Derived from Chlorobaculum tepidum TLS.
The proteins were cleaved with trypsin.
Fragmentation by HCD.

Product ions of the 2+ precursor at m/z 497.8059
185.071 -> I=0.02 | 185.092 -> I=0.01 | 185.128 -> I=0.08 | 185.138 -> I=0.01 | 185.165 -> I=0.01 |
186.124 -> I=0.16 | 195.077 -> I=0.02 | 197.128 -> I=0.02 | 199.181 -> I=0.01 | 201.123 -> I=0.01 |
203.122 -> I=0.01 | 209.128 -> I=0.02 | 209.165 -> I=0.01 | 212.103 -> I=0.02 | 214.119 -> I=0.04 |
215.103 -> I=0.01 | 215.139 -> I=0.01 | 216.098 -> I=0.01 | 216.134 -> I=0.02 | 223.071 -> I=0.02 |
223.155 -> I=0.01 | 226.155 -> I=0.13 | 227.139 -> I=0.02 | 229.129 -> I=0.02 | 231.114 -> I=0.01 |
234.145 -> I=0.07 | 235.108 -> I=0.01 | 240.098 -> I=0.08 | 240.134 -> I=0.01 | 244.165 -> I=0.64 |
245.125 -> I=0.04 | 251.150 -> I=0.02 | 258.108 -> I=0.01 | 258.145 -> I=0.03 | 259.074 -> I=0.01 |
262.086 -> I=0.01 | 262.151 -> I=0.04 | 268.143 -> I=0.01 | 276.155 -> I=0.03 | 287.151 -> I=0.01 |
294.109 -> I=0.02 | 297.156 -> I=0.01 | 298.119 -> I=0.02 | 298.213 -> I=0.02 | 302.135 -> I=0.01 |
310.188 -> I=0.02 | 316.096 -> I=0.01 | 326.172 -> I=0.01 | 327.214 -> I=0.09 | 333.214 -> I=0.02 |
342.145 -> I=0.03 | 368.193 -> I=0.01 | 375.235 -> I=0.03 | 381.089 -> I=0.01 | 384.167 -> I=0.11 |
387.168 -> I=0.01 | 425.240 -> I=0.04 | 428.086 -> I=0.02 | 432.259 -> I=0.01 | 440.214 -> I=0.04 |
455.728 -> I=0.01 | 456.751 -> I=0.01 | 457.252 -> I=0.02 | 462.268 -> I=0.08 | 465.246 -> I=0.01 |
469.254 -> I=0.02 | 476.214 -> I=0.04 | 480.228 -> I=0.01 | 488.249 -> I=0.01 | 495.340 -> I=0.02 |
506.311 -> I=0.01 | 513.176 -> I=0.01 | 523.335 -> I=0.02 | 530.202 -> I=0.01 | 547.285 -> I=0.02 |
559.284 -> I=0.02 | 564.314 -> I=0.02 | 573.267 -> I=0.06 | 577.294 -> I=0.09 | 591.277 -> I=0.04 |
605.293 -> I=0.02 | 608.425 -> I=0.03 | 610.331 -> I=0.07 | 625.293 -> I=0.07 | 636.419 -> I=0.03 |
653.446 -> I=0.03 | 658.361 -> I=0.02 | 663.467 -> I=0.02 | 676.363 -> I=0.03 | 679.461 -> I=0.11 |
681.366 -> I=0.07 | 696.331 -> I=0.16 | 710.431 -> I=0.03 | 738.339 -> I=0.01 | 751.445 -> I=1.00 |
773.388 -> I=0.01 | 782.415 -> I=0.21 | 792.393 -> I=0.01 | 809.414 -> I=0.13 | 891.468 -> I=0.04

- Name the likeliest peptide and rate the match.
  GIRPVIDPK
ID confidence: 0.95

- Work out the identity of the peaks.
  y2 +PK 244.165 | b3 +GIR 327.214 | b5 +PV 523.335 | b6 +I 636.419 | b7 +D 751.445 | y2-H2O 226.155 | y2-NH3 227.139 | b3-NH3 310.188 | b5-NH3 506.311 | a5 495.340 | a6 608.425 | internal-IDP 326.172 | internal-PVID 425.240
Apparently also in the isolation window: AIIAESYAR (2+), giving b2 185.128 | b3 298.213 | y5 625.293 | y6 696.331 | y7 809.414